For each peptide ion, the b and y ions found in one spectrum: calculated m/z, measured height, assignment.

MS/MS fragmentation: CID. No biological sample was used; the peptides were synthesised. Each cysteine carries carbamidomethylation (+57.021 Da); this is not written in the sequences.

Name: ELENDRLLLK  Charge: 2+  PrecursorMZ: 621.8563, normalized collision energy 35
243.134	10	b2
260.197	39	y2
321.737	1	y5++
372.177	3	b3
373.281	25	y3
435.719	3	b7++
436.272	33	y7++
486.365	11	y4
492.261	12	b8++
500.793	28	y8++
548.803	5	b9++
557.335	95	y9++
601.246	21	b5
642.466	73	y5
757.493	13	y6
870.432	26	b7
871.536	32	y7
983.516	88	b8
1000.579	24	y8
1096.600	100	b9
1113.663	4	y9

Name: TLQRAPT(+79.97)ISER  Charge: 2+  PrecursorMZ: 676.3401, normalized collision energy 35
215.139	2	b2
304.162	2	y2
343.198	2	b3
391.194	16	y3
391.676	2	y6++
424.705	1	b7++
499.299	6	b4
504.278	24	y4
505.245	8	y8++
569.274	37	y9++
570.336	24	b5
589.284	5	b10++
625.816	4	y10++
667.389	100	b6
685.292	5	y5
782.344	7	y6
848.403	1	b7
853.382	4	y7
961.487	6	b8
1009.483	1	y8
1048.519	1	b9
1137.541	2	y9
1177.561	4	b10

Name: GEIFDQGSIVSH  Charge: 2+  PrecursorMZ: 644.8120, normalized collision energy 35
187.071	2	b2
243.109	13	y2
300.155	25	b3
342.177	33	y3
364.190	1	y7++
447.224	13	b4
455.261	17	y4
495.238	12	y9++
542.293	22	y5
551.780	100	y10++
562.251	19	b5
599.315	62	y6
616.301	34	y11++
690.309	25	b6
727.373	28	y7
747.331	9	b7
834.363	9	b8
842.400	77	y8
947.447	27	b9
989.469	92	y9
1046.515	19	b10
1102.553	8	y10
1133.547	4	b11

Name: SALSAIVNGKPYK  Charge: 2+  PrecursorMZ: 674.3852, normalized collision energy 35
272.160	8	b3
310.176	5	y2
353.698	2	y6++
359.193	4	b4
403.232	1	y7++
407.229	53	y3
430.230	18	b5
459.774	4	y8++
495.293	5	y9++
519.801	2	b11++
535.324	7	y4
538.809	39	y10++
543.314	19	b6
592.345	23	y5
595.351	41	y11++
630.869	7	y12++
642.382	13	b7
706.388	54	y6
756.425	4	b8
805.457	100	y7
813.446	7	b9
918.541	67	y8
941.541	12	b10
989.578	36	y9
1038.594	2	b11
1076.610	38	y10
1189.694	5	y11
1201.658	8	b12

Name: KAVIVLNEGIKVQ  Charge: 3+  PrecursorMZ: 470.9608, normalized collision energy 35
147.076	2	y1
244.166	19	y4++
246.145	7	y2
256.184	2	b5++
272.676	6	y5++
299.208	7	b3
312.726	4	b6++
337.198	9	y6++
369.747	22	b7++
374.240	76	y3
394.219	26	y7++
412.292	30	b4
434.269	100	b8++
450.761	31	y8++
462.779	44	b9++
487.324	30	y4
500.295	9	y9++
511.360	67	b5
519.321	20	b10++
544.345	100	y5
556.837	6	y10++
583.369	7	b11++
606.372	15	y11++
624.444	43	b6
632.903	19	b12++
641.890	6	y12++
673.388	15	y6
738.487	17	b7
787.431	6	y7
867.530	2	b8
924.551	4	b9

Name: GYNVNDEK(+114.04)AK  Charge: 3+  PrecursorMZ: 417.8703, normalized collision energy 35
147.113	1	y1
218.150	3	y2
221.092	16	b2
335.135	5	b3
352.682	3	y5++
409.704	11	y6++
434.203	4	b4
459.238	23	y7++
460.288	9	y3
516.259	100	y8++
517.731	5	b8++
548.246	1	b5
553.249	1	b9++
589.330	3	y4
704.357	3	y5
818.400	8	y6

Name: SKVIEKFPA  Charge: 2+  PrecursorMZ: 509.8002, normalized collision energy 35
187.108	67	y2
216.134	53	b2
279.168	1	b5++
296.160	3	y5++
315.203	53	b3
334.176	23	y3
352.703	4	y6++
416.750	8	b7++
428.287	23	b4
462.271	28	y4
465.276	52	b8++
466.284	25	y8++
557.329	22	b5
591.314	39	y5
685.424	32	b6
704.398	90	y6
803.466	100	y7
832.493	65	b7

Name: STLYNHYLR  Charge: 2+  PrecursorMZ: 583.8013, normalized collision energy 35
175.119	5	y1
189.087	3	b2
288.203	9	y2
294.666	3	y4++
302.171	5	b3
351.688	5	y5++
433.219	27	y6++
451.266	26	y3
465.234	4	b4
489.761	100	y7++
496.745	2	b8++
540.285	17	y8++
588.325	17	y4
702.368	69	y5
716.336	13	b6
865.432	74	y6
879.400	8	b7
978.516	24	y7
992.484	11	b8